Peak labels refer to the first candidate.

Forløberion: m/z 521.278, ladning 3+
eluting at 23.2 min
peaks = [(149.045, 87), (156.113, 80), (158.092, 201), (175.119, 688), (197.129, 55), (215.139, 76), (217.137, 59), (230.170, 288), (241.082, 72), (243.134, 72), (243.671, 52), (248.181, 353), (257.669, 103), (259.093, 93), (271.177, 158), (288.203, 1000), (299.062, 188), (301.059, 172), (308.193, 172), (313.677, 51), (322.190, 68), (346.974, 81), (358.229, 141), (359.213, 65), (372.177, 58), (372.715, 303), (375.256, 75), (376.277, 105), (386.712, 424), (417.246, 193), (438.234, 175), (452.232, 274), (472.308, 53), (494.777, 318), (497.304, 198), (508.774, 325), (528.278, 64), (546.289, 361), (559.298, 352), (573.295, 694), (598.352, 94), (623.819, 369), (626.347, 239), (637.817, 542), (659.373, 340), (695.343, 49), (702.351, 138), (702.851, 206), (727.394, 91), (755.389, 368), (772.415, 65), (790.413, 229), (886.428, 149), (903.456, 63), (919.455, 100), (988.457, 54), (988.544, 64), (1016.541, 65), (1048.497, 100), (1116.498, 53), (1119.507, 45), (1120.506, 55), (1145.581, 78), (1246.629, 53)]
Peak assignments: y1-NH3 = 158.09 | y1 = 175.12 | internal LE-CO = 215.14 | whole tag = 230.17 | internal EE-H2O = 241.08 | internal LE = 243.13 | b2++ = 257.67 | internal EE = 259.09 | y2-NH3 = 271.18 | y2 = 288.20 | b3-NH3++ = 313.68 | b3++ = 322.19 | b1 = 358.23 | internal LEE = 372.18 | b4++ = 386.71 | y3 = 417.25 | b5++ = 452.23 | b2-NH3 = 497.30 | b6++ = 508.77 | y4-H2O = 528.28 | y4 = 546.29 | b7++ = 573.30 | b3-NH3 = 626.35 | b8++ = 637.82 | y5 = 659.37 | b4-NH3 = 755.39 | b4 = 772.42 | y6 = 790.41 | b5-NH3 = 886.43 | b5 = 903.46 | y7 = 919.46 | a6 = 988.54 | b6 = 1016.54 | y8 = 1048.50 | b7 = 1145.58
Top hit: [TMT6plex]-QREEMLEEIR - almost certain, 99%
Molecular formula: C62[13C]4H113N18[15N]O22S; Intensity explained: 67%; Bonds covered: 9 of 9; Source protein: LRR binding FLII interacting protein 1 (Lrrfip1, A0ABK0M8G1); Taxon: Rattus norvegicus; Measured neutral mass: 1560.812 Da

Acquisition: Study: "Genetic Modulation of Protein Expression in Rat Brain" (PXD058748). The sample derives from Rattus norvegicus. Brain proteomes of two parental rat strains and 29 HXB/BXH recombinant inbred strains were profiled by TMT-based proteomics to map genetic regulation of protein expression. Runs are fractions of pooled TMT-labelled samples, so individual strains are mixed within each run. Proteins were subjected to digestion with trypsin. Instrument used: Orbitrap Fusion. Fragmentation used: HCD.